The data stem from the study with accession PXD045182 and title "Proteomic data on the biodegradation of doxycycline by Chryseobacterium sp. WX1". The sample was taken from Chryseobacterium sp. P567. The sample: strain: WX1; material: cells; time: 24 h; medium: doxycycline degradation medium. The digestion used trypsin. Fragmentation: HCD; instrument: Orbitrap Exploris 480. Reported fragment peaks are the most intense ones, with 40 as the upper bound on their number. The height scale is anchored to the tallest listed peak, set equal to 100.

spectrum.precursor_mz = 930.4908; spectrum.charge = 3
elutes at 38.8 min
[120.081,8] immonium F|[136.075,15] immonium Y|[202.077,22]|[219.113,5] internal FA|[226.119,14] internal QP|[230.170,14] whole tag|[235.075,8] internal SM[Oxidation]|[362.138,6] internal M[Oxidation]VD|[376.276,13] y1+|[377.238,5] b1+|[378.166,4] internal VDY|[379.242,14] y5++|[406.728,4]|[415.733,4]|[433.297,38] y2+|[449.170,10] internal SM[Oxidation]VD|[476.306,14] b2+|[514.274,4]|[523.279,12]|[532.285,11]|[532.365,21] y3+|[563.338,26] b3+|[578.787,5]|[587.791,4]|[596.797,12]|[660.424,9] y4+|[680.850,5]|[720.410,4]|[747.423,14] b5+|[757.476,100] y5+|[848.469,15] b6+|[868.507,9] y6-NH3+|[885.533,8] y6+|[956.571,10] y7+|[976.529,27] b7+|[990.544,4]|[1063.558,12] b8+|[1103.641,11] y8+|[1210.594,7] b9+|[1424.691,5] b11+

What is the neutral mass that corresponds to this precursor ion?
(m/z − 1.00728) × 3 = 2788.451 Da.

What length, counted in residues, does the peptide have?
Peptide length = 21 residues.

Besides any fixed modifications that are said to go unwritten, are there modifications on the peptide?
Yes. Modification entry: a TMT 6/10/11-plex tag on the N-terminus, oxidation on M9 and a TMT 6/10/11-plex tag on K21.

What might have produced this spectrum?
[TMT6plex]-FVSPSTQSM[Oxidation]VDYVFAQPQVGK[TMT6plex]
Assignment confidence: confident